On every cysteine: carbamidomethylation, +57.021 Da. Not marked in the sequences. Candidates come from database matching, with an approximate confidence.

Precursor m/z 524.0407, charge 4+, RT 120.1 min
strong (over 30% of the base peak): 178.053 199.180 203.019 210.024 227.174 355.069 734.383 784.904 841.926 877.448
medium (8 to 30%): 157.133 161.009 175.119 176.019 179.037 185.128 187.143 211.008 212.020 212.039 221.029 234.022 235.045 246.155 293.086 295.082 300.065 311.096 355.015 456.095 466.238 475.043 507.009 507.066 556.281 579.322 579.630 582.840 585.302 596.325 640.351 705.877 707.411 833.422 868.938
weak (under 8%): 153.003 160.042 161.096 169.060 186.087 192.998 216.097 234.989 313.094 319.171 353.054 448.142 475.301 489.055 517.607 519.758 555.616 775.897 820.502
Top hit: ILIANTGMDTDKIKIFGSR
Confidence: 99%
Alternative assignments: n/a
Formula: C92H157N25O28S
Calculated monoisotopic mass: 2092.1351 Da
Precursor mass error: -0.7 ppm
Share of listed intensity explained: 40%
Backbone bonds with an ion: 14 of 18
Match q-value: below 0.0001
Measured neutral mass: 2092.134 Da
Matched peaks: 175.119 y1, 199.180 a2, 227.174 b2, 319.171 y3, 466.238 y4, 579.322 y5, 582.840 y10^2, 585.302 y16^3, 640.351 y11^2, 705.877 y12^2, 707.411 y6, 734.383 y13^2, 775.897 y14-H2O^2, 784.904 y14^2, 820.502 y7, 833.422 y15-NH3^2, 841.926 y15^2, 868.938 y16-NH3^2, 877.448 y16^2

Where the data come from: The study's record names Homo sapiens and Mus musculus. Proteins were proteolysed with trypsin. These spectra were measured on Q Exactive.